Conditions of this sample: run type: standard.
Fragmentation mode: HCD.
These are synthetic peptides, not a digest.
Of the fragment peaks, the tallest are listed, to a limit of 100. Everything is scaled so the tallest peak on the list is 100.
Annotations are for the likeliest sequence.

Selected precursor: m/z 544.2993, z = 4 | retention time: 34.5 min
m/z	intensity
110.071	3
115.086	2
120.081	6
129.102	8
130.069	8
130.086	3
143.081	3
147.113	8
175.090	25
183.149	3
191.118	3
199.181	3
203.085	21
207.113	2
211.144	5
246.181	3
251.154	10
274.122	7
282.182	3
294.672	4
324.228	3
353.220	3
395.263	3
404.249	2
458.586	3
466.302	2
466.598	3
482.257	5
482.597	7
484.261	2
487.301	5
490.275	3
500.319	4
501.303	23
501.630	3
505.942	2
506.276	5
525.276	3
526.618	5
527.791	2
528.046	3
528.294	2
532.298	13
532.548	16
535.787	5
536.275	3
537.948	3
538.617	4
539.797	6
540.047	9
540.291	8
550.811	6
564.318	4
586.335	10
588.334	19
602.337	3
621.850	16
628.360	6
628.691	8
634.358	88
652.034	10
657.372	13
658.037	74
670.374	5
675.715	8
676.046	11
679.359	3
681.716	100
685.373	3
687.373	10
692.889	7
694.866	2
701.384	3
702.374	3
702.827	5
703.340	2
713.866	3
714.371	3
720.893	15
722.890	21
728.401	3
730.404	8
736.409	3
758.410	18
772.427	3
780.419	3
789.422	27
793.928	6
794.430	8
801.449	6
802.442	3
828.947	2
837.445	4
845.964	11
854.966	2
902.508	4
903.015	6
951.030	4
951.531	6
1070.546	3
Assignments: [(681.72, "y21³⁺"), (634.36, "y19³⁺"), (658.04, "y20³⁺"), (789.42, "y16²⁺"), (175.09, "a2"), (501.30, "y5"), (722.89, "b14²⁺"), (203.09, "b2"), (588.33, "y6"), (758.41, "b15²⁺"), (720.89, "y15²⁺"), (845.96, "y17²⁺"), (687.37, "b13²⁺"), (251.15, "y5²⁺"), (540.05, "precursor-NH3⁴⁺"), (147.11, "y1"), (129.10, "y1-H2O"), (794.43, "b16²⁺ iso1"), (730.40, "y8"), (274.12, "b3"), (951.53, "y19²⁺ iso1"), (801.45, "y9"), (539.80, "precursor-H2O⁴⁺"), (903.02, "y18²⁺ iso1"), (793.93, "b16²⁺"), (670.37, "y14²⁺"), (482.26, "b14³⁺"), (526.62, "y16³⁺"), (211.14, "int(PL)"), (294.67, "y6²⁺"), (951.03, "y19²⁺"), (837.45, "b17²⁺"), (564.32, "y17³⁺"), (902.51, "y18²⁺"), (458.59, "b13³⁺"), (183.15, "int(PL-CO)"), (143.08, "int(AA)"), (246.18, "y2"), (110.07, "H immonium"), (130.09, "y1-NH3"), (353.22, "int(AAPL)"), (1070.55, "y12"), (780.42, "y16-H2O²⁺"), (714.37, "b14-NH3²⁺"), (282.18, "int(APL)"), (324.23, "int(PLL)"), (395.26, "int(APLL)"), (404.25, "y4"), (115.09, "int(AA-CO)"), (505.94, "b15³⁺"), (484.26, "b5")]
Sequence: MAAPLLHTRLPGDAAASPSAVK
Certainty: confident
PTMs: none; Elemental formula: C95H160N28O28S; Theoretical neutral mass: 2173.1678 Da; Intensity explained: 71%; Backbone bonds with an ion: 17 of 21; Neutral mass: 2173.168 Da; Residues the ladder does not order: R9-L10, P11-D13, S19-A20